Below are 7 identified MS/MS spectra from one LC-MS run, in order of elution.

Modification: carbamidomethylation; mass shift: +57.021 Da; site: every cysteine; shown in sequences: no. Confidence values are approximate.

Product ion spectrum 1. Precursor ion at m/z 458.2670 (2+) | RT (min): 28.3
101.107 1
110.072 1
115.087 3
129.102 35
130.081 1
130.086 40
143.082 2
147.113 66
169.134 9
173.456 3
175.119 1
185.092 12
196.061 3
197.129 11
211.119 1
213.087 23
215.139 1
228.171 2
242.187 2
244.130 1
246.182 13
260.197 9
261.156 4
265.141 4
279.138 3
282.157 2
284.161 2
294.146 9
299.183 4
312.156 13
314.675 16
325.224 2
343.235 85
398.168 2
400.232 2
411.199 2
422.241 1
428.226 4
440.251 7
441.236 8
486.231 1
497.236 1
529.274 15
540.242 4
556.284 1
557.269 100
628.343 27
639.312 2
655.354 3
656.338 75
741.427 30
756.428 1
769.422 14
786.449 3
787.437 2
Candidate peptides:
* AAREEVIK | 99%
Modifications: none
Calculated monoisotopic mass: 914.5185 Da
Mass error: +1.0 ppm
Share of listed intensity explained: 64%
Source protein: Tyrosine phenol-lyase (tpl, Q8RHM6)
Organism: Fusobacterium nucleatum
Peaks accounted for: 101.11: imm. K; 115.09: a2; 129.10: y1-H2O; 130.09: y1-NH3; 143.08: b2; 147.11: y1; 242.19: y2-H2O; 260.20: y2; 279.14: b5^2+; 282.16: b3-NH3; 299.18: b3; 400.23: a4; 411.20: b4-NH3; 428.23: b4; 486.23: internal AREE; 529.27: a5; 540.24: b5-NH3; 557.27: b5; 628.34: a6; 639.31: b6-NH3; 656.34: b6; 741.43: a7; 756.43: y6-NH3; 769.42: b7

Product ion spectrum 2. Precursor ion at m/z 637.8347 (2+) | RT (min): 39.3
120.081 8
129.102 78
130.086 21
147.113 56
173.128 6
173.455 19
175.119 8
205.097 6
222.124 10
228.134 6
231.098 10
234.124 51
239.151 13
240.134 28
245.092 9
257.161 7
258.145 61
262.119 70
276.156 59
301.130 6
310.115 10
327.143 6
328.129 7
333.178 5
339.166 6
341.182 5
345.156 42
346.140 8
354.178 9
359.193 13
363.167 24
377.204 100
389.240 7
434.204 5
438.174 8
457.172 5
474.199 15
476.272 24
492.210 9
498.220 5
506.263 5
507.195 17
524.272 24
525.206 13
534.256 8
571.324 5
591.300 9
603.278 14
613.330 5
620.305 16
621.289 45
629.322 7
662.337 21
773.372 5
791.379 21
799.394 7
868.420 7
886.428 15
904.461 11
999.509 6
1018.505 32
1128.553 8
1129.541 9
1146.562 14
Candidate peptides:
* KQNLEADSIEK | 99%
Modifications: none
Calculated monoisotopic mass: 1273.6514 Da
Mass error: +2.7 ppm
Share of listed intensity explained: 46%
Source protein: TonB family domain protein (tonB2, D5RCU5)
Organism: Fusobacterium nucleatum
Peaks accounted for: 129.10: y1-H2O; 130.09: y1-NH3; 147.11: y1; 239.15: b2-H2O; 240.13: b2-NH3; 257.16: b2; 258.15: y2-H2O; 276.16: y2; 354.18: b3-NH3; 389.24: y3; 476.27: y4; 591.30: y5; 613.33: b5; 629.32: precursor-NH3^2+; 662.34: y6; 773.37: y7-H2O; 791.38: y7; 799.39: b7; 868.42: b8-H2O; 886.43: b8; 904.46: y8; 999.51: b9; 1018.51: y9; 1128.55: b10; 1129.54: y10-NH3; 1146.56: y10

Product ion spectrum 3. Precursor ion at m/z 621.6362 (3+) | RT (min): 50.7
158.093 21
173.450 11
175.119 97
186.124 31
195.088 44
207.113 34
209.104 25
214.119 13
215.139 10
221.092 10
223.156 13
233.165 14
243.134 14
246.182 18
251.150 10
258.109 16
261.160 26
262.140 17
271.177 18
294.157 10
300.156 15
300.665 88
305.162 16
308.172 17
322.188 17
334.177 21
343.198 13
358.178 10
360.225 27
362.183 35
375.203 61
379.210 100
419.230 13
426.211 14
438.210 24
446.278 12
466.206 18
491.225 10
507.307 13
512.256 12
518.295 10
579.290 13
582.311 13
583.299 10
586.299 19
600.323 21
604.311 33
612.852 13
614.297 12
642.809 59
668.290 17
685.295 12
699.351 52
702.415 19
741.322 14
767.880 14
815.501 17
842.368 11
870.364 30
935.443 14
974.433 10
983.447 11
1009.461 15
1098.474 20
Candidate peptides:
* AGEAHLGHVFEDGPRDR | 99%
Modifications: none
Calculated monoisotopic mass: 1861.8820 Da
Mass error: +2.6 ppm
Share of listed intensity explained: 44%
Source protein: Multifunctional fusion protein (msrB, D5RDT2)
Organism: Fusobacterium nucleatum
Peaks accounted for: 158.09: y1-NH3; 175.12: y1; 258.11: b3; 294.16: internal GHV; 300.67: y5^2+; 308.17: internal HLG; 322.19: internal AHL; 358.18: y6^2+; 379.21: internal AHLG; 426.21: internal DGPR; 438.21: a5; 466.21: b5; 579.29: b6; 582.31: y5-H2O; 583.30: y5-NH3; 600.32: y5; 614.30: y10^2+; 642.81: y11^2+; 699.35: y12^2+; 767.88: y13^2+; 974.43: y8-NH3

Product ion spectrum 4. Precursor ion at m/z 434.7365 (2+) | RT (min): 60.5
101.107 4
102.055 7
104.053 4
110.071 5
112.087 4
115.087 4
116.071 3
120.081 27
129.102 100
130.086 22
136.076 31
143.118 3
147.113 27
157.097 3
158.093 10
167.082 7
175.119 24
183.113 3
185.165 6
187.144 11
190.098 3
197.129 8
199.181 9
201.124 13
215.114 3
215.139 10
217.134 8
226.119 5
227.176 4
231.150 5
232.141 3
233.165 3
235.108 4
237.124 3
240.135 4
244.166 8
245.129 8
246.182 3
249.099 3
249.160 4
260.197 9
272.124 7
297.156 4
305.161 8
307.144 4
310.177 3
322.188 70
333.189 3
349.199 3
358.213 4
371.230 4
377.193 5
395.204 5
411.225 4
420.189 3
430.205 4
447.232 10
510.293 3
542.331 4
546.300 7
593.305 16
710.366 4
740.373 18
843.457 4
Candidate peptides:
* KFGVDFR | 99%
Modifications: none
Calculated monoisotopic mass: 867.4603 Da
Mass error: -2.1 ppm
Share of listed intensity explained: 32%
Source protein: Single-stranded-DNA-specific exonuclease RecJ (recJ, D5RDI9)
Organism: Fusobacterium nucleatum
Peaks accounted for: 101.11: a1; 112.09: imm. R-NH3; 120.08: imm. F; 158.09: y1-NH3; 175.12: y1; 272.12: internal GVD; 297.16: y5^2+; 305.16: y2-NH3; 322.19: y2; 333.19: b3; 420.19: y3-NH3; 593.31: y5; 740.37: y6

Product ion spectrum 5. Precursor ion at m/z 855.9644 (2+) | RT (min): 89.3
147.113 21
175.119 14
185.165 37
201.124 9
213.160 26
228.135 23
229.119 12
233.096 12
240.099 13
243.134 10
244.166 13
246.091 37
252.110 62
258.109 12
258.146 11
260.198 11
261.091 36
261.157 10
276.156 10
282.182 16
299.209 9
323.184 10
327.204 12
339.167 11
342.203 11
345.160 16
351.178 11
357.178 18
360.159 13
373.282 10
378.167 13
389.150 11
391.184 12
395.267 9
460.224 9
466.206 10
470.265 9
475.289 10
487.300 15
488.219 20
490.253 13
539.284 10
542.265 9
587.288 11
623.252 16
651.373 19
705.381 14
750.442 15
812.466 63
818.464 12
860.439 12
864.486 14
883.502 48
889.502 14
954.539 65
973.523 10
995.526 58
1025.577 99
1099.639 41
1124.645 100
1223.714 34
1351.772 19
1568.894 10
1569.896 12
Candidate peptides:
* MEVGAVVAAAPVENVVR | 99%
Modifications: none
Calculated monoisotopic mass: 1709.9134 Da
Mass error: +0.5 ppm
Share of listed intensity explained: 47%
Source protein: Phosphoribosylformylglycinamidine synthase (purL, D5RA32)
Organism: Fusobacterium nucleatum
Peaks accounted for: 175.12: y1; 201.12: internal EV-CO; 228.14: internal VGA; 229.12: internal EV; 233.10: a2; 261.09: b2; 327.20: internal VGAV; 357.18: internal EVGA; 360.16: b3; 460.22: a5; 487.30: y4; 488.22: b5; 539.28: internal PVENV; 587.29: b6; 812.47: y7; 883.50: y8; 954.54: y9; 1025.58: y10; 1124.65: y11; 1223.71: y12; 1351.77: y14

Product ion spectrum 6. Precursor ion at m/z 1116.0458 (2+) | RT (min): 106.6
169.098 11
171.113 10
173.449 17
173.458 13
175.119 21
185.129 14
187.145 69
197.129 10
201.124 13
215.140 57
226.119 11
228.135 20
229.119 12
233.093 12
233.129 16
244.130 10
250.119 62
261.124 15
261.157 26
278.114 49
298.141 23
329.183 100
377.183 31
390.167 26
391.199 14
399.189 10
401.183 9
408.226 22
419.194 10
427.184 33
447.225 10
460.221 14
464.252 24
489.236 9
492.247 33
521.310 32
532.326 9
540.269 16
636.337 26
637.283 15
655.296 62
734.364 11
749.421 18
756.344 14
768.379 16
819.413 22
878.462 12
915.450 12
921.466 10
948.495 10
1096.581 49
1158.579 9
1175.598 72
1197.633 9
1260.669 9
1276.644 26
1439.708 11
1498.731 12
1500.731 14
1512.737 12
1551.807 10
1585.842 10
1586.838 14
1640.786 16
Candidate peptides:
* TINYVSNYTPAEELDLFNK | 99%
Modifications: none
Calculated monoisotopic mass: 2230.0794 Da
Mass error: -1.0 ppm
Share of listed intensity explained: 68%
Source protein: Stage II sporulation protein E (rsbU, D5RCK9)
Organism: Fusobacterium nucleatum
Peaks accounted for: 169.10: internal PA; 187.15: a2; 197.13: b2-H2O; 201.12: internal LD-CO; 215.14: b2; 228.14: internal IN; 229.12: internal LD; 244.13: y2-NH3; 250.12: internal NY-CO; 261.16: y2; 278.11: internal NY; 298.14: internal PAE; 329.18: b3; 377.18: internal NYV; 391.20: y3-NH3; 399.19: internal TPAE; 408.23: y3; 427.18: internal PAEE; 464.25: a4; 492.25: b4; 521.31: y4; 540.27: internal PAEEL; 636.34: y5; 655.30: internal PAEELD; 749.42: y6; 768.38: y13-H2O^2+; 878.46: y7; 1158.58: y10-NH3; 1175.60: y10; 1276.64: y11; 1439.71: y12; 1640.79: y14

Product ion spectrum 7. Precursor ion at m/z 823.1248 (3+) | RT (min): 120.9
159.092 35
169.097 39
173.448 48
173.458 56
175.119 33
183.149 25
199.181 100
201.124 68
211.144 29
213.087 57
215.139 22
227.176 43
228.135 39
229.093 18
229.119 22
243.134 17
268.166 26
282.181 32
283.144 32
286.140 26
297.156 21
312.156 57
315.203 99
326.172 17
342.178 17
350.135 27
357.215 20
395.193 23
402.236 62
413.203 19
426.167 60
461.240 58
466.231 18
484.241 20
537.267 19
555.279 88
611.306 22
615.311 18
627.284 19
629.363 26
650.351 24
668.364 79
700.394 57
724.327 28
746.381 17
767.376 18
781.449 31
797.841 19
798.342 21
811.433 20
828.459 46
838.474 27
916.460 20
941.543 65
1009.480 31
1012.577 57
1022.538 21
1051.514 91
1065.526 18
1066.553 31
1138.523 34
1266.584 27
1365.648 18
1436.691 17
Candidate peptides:
* ILPDVTAAIINGNYALQANLSPAK | 90%
Modifications: none
Calculated monoisotopic mass: 2466.3482 Da
Mass error: +1.8 ppm
Share of listed intensity explained: 39%
Source protein: NLPA lipoprotein (metQ, D5RAR6)
Organism: Fusobacterium nucleatum
Peaks accounted for: 199.18: a2; 201.12: y2-NH3; 227.18: b2; 312.16: internal PDV; 315.20: y3; 326.17: internal LPD; 357.22: internal TAAI; 402.24: y4; 413.20: internal PDVT; 484.24: internal PDVTA; 555.28: internal PDVTAA; 629.36: y6; 700.39: y7; 781.45: b8; 811.43: y8-NH3; 828.46: y8; 941.54: y9; 1012.58: y10

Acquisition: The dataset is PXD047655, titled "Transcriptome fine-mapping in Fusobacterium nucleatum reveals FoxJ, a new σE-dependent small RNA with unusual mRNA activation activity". This one is from Fusobacterium nucleatum subsp. nucleatum ATCC 23726. Recorded for this sample: strain: ATCC 23726; material: cells; genome: NZ_CP028109.1. Proteolysis: trypsin. These are HCD spectra acquired on Orbitrap Fusion.